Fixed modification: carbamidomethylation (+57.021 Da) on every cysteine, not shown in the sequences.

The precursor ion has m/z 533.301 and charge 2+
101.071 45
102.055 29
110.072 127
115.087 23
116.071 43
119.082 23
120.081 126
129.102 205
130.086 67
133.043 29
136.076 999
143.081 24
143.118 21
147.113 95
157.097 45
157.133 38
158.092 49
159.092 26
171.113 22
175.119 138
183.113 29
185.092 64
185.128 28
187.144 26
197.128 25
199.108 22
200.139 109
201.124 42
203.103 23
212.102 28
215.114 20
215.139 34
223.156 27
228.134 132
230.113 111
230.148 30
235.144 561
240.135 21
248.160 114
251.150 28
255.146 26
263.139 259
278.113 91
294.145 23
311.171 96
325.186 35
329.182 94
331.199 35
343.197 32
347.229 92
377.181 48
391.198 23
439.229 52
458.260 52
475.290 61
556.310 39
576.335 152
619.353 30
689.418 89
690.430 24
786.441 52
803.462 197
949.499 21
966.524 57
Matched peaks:
mz,ion
147.113,y1 +K
248.160,y2 +T
347.229,y3 +V
475.290,y4 +Q
576.335,y5 +T
689.418,y6 +L
803.462,y7 +N
966.524,y8 +Y
263.139,b2 +VY
377.181,b3 +N
129.102,y1-H2O
130.086,y1-NH3
230.148,y2-H2O
458.260,y4-NH3
786.441,y7-NH3
949.499,y8-NH3
235.144,a2
183.113,int VT-H2O
187.144,int LT-CO
197.128,int LT-H2O
200.139,int NL-CO
201.124,int VT
212.102,int TQ-H2O
215.139,int LT
228.134,int NL
230.113,int TQ
278.113,int YN
311.171,int NLT-H2O
325.186,int LTQ-H2O
329.182,int NLT
343.197,int LTQ
391.198,int YNL
101.071,imm(Q)
136.076,imm(Y)
Matches:
1) VYNLTQVTK, 0.99
Chemical formula: C48H80N12O15
Theoretical neutral mass: 1064.5866 Da
Explained intensity: 77%
Bond coverage: 8 of 8
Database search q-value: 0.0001
Taxon: Neurospora crassa
Measured neutral mass: 1064.587 Da

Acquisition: The sample was sourced from Neurospora crassa. For digestion, trypsin was used. The measurements were made on Q Exactive.